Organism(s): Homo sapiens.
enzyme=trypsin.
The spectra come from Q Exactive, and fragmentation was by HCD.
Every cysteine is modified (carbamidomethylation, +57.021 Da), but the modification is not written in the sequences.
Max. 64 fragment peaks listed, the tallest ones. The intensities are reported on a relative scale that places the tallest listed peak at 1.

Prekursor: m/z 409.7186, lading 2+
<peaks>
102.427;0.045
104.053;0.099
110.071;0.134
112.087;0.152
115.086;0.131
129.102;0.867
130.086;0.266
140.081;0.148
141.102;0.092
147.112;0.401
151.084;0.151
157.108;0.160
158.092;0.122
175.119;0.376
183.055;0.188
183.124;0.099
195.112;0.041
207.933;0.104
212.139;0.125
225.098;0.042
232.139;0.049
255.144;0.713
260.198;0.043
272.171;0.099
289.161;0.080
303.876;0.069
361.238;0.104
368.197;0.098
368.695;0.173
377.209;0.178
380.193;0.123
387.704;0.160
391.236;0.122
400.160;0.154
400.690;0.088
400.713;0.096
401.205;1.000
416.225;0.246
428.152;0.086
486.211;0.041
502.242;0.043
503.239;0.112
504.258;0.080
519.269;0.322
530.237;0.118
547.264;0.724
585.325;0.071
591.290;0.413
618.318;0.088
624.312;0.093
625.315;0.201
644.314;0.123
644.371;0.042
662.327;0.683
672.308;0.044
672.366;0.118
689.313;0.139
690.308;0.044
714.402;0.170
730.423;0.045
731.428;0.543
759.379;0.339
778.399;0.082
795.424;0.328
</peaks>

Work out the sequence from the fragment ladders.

The precursor ion at m/z 409.7186 carries charge 2+, so its neutral mass is 817.423 Da.

y series, C-terminal residue first, counted from water plus a proton (19.018):
y1 175.119: +156.101 = R
y2 272.171: +97.052 = P
y4 504.258: +232.087 = perhaps M + T (order unknown)
y5 591.290: +87.032 = S
y6 662.327: +71.037 = A
The gap from the last y ion to the whole peptide (MH+) is 156.10, which corresponds to R

Reading the b ions from the N-terminus, with a proton (1.007) as the start:
b? 416.225: +415.218 = an unread stretch
b? 547.264: +131.039 = M
b? 644.314: +97.050 = P
End of the b ladder to MH+ - H2O: 156.11 = R

b 416.225 plus y 504.258 differs from the neutral mass plus two protons by 101.05 = T

Peptide match RASTMPR; calc. mass 817.423 Da.

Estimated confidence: almost certain
Assignments: 175.119 y1, 272.171 y2, 504.258 y4, 591.290 y5, 662.327 y6, 416.225 b4, 547.264 b5, 644.314 b6, 157.108 y1-18, 158.092 y1-17, 255.144 y2-17, 530.237 b5-17, 519.269 a5, 400.713 p-18^2, 401.205 p-17^2, 104.053 imm(M), 112.087 imm(R-17)